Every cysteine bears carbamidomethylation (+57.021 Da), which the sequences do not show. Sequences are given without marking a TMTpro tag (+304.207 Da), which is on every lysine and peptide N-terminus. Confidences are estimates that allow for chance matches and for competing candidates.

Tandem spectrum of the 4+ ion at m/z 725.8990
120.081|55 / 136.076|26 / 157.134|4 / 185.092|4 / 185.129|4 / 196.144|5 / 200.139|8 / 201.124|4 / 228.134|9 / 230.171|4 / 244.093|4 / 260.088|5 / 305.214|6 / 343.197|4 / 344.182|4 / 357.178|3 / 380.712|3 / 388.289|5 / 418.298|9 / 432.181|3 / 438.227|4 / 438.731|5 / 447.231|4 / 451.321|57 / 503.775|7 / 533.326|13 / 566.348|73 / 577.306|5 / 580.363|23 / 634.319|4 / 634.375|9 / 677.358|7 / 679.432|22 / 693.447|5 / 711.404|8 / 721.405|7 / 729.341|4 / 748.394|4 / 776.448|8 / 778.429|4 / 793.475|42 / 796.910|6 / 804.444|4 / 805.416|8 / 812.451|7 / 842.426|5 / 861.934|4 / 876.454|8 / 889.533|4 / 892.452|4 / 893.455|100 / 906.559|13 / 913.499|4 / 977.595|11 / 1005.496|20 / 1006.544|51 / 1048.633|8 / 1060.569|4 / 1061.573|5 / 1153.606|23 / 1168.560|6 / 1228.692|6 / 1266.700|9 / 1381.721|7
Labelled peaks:
451.321,y1+ +K
566.348,y2+ +D
679.432,y3+ +L
793.475,y4+ +N
906.559,y5+ +I
977.595,y6+ +A
1048.633,y7+ +A
418.298,b1+ +L
533.326,b2+ +D
634.375,b3+ +T
721.405,b4+ +S
778.429,b5+ +G
893.455,b6+ +D
1006.544,b7+ +L
1153.606,b8+ +F
1266.700,b9+ +L
1381.721,b10+ +D
776.448,y4-NH3+
889.533,y5-NH3+
157.134,internal-LA-CO
185.129,internal-LA
200.139,internal-IN-CO
228.134,internal-IN
244.093,internal-DQ
260.088,internal-SGD
344.182,internal-TEL
357.178,internal-LDQ
120.081,F immonium
305.214,intact tag
Possible identities:
#1 LDTSGDLFLDQTELAAINLDK	99%
Formula: C116[13C]14H212N26[15N]4O43
Precursor mass error: -0.2 ppm
Backbone bonds with an ion: 17 of 20
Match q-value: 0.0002
Protein match: Testican-2 (Spock2, Q9ER58)
Protein's organism: Mus musculus
Precursor neutral mass: 2899.567 Da

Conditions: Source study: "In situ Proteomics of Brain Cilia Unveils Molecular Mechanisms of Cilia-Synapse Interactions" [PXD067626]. Sample species: Mus musculus. Conditions of this sample: extract: streptavidin-enriched biotinylated proteins; fraction: fraction 6. Digestion: trypsin. Method used for fragmentation: HCD.